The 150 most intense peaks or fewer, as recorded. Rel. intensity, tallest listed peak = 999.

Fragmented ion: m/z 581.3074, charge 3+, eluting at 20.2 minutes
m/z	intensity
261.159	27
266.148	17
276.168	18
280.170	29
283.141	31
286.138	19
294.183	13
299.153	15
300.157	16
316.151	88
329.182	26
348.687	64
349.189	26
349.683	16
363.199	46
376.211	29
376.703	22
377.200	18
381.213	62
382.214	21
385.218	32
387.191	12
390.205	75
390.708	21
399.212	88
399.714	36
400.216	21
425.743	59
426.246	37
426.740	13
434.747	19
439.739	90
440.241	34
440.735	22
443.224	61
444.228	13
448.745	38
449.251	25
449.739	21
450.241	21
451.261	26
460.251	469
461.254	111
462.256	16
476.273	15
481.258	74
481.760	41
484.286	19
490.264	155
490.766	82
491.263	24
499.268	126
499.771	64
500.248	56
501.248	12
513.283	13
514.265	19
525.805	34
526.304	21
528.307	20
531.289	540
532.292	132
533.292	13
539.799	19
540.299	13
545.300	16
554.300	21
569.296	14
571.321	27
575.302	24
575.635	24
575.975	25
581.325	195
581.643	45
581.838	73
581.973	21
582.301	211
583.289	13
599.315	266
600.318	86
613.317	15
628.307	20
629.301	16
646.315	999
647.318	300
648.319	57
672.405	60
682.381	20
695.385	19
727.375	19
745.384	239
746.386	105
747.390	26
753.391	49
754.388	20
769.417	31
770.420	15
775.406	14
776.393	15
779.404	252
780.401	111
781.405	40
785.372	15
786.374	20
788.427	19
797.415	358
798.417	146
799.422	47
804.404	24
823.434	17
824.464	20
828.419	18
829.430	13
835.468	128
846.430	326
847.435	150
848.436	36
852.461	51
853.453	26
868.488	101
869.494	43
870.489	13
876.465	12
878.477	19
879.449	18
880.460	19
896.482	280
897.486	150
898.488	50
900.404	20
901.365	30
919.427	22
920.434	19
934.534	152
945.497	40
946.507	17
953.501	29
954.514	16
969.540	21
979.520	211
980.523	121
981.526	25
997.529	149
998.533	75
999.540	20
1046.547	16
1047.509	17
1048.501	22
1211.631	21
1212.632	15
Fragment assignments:
646.315,y6
531.289,y5
460.251,y4
797.415,b7
846.430,y8
647.318,y6 M+1
896.482,b8
599.315,b5
779.404,b7-H2O
745.384,y7
979.520,b9-H2O
490.264,b9-H2O^2
847.435,y8 M+1
897.486,b8 M+1
997.529,b9
798.417,b7 M+1
532.292,y5 M+1
499.268,b9^2
980.523,b9-H2O M+1
461.254,y4 M+1
780.401,b7-H2O M+1
746.386,y7 M+1
868.488,a8
439.739,b8-H2O^2
399.212,b7^2
316.151,int TVD
600.318,b5 M+1
490.766,b9-H2O^2 M+1
998.533,b9 M+1
390.205,b7-H2O^2
348.687,b6^2
499.771,b9^2 M+1
443.224,y4-NH3
648.319,y6 M+2
500.248,b4
898.488,b8 M+2
799.422,b7 M+2
363.199,y3
869.494,a8 M+1
781.405,b7-H2O M+2
945.497,y9
448.745,b8^2
399.714,b7^2 M+1
848.436,y8 M+2
440.241,b8-H2O^2 M+1
385.218,b3
769.417,a7
571.321,a5
747.390,y7 M+2
349.189,b6^2 M+1
575.975,precursor-H2O^3 M+2
981.526,b9-H2O M+2
575.302,precursor-H2O^3
575.635,precursor-H2O^3 M+1
491.263,b9-H2O^2 M+2
400.216,b7^2 M+2
1211.631,b11
390.708,b7-H2O^2 M+1
969.540,a9
628.307,y6-H2O
999.540,b9 M+2
539.799,b10-H2O^2
514.265,y5-NH3
286.138,int VDA
727.375,y7-H2O
484.286,int LRDV
880.460,b8-NH3 M+1
878.477,b8-H2O
828.419,y8-H2O
276.168,y2
879.449,b8-NH3
266.148,y5^2
946.507,y9 M+1
462.256,y4 M+2
1046.547,y10
300.157,b5^2
770.420,a7 M+1
1212.632,b11 M+1
613.317,int PTVTVD
513.283,y5-H2O
444.228,y4-NH3 M+1
533.292,y5 M+2
540.299,b10-H2O^2 M+1
501.248,b4 M+1
Potential peptides:
  DLRDVPTVTVDAPSTR, probability 0.99
Modified residues: none; Theoretical neutral mass: 1740.9006 Da; Mass error: -0.1 ppm; Explained intensity: 78%; Bonds covered: 12 of 15; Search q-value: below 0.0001

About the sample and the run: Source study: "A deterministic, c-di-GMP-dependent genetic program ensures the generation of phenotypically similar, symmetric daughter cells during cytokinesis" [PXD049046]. Source species: Myxococcus xanthus. Experimental condition: material: cells; treatment: biotin 100 µM and cephalexin 35 µg/ml; time: 4 h; medium: 1% CTT liquid medium; extract: streptavidin enrichment of biotinylated proteins, on-bead tryptic digest. The digest was prepared with trypsin. Peptides were fragmented with HCD and the spectra were recorded on Orbitrap Exploris 480.